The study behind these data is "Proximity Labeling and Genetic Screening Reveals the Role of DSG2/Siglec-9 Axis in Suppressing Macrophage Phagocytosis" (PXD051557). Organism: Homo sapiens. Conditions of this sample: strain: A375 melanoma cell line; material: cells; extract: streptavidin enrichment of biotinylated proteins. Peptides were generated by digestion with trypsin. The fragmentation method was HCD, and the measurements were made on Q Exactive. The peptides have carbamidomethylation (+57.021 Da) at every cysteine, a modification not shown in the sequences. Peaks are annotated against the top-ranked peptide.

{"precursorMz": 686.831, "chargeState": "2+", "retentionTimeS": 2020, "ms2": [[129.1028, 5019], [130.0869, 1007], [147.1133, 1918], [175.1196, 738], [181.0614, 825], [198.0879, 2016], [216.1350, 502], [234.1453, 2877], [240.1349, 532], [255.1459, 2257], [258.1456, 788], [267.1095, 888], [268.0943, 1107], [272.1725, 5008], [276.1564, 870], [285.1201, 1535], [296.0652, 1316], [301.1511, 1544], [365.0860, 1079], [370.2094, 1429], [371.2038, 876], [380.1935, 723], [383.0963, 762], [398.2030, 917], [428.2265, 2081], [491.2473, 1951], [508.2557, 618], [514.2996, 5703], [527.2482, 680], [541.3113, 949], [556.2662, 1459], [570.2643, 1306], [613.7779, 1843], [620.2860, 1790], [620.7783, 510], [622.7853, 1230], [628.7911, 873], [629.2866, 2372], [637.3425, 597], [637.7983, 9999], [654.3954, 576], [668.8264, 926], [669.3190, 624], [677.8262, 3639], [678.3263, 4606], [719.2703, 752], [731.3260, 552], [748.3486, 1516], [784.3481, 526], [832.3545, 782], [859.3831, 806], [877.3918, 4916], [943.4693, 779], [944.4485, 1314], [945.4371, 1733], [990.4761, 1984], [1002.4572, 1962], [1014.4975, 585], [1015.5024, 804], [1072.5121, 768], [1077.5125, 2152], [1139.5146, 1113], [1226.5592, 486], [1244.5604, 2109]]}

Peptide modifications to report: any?
No reportable modification.

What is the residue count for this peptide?
Residue count: 12.

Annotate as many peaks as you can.
147.1133	y1 +K
234.1453	y2 +S
371.2038	y3 +H
428.2265	y4 +G
541.3113	y5 +L
654.3954	y6 +L
943.4693	y8 +CE
1072.5121	y9 +E
1244.5604	y11 +GD
622.7853	y11++
301.1511	b3 +KGD
719.2703	b6 +ECE
832.3545	b7 +L
945.4371	b8 +L
1002.4572	b9 +G
1139.5146	b10 +H
570.2643	b10++
1226.5592	b11 +S
613.7779	b11++
129.1028	y1-H2O
130.0869	y1-NH3
216.1350	y2-H2O
677.8262	p-H2O++
678.3263	p-H2O++ 13C

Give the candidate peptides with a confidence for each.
{"KGDECELLGHSK": 0.99}

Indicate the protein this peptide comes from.
Elongation factor Tu, mitochondrial (TUFM, P49411), residues 289 to 300.

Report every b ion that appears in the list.
b3, b6, b7, b8, b9, b10 and b11.

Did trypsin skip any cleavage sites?
1, C-terminal to K1.

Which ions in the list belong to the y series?
y1, y2, y3, y4, y5, y6, y8, y9 and y11.